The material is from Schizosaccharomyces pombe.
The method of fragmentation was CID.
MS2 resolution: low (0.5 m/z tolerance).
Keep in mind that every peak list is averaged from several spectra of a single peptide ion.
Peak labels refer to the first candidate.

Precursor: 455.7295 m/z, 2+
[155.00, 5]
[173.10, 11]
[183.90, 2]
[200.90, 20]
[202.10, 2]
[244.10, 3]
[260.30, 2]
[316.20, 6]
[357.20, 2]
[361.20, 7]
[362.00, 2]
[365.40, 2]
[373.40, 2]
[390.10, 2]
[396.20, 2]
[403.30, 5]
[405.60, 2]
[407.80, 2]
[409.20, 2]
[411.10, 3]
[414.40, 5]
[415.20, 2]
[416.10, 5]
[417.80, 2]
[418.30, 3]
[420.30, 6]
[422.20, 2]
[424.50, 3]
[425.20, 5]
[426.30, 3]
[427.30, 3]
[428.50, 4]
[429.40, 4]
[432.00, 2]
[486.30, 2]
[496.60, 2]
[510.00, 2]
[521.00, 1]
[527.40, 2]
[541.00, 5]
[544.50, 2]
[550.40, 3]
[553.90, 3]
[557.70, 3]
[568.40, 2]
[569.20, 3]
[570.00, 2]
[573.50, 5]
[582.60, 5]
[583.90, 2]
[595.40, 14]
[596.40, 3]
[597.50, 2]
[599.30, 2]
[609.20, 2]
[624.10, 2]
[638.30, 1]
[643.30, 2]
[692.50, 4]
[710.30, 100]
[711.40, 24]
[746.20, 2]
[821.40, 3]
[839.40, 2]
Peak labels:
- y3 +TLK, 361.20
- y5 +YA, 595.40
- y6 +D, 710.30
- y7 +E, 839.40
- b2 +AE, 200.90
- b3 +D, 316.20
- y7-H2O, 821.40
- a2, 173.10
- y5 isotope, 596.40
- y6 isotope, 711.40
Ranking:
* AEDYATLK - 99%
Chemical formula: C40H63N9O15
Calculated mass: 909.4444 Da
Share of listed intensity explained: 57%
Protein: Probable phosphoribomutase (SPCC1840.05c, O74478)
Taxon: Schizosaccharomyces pombe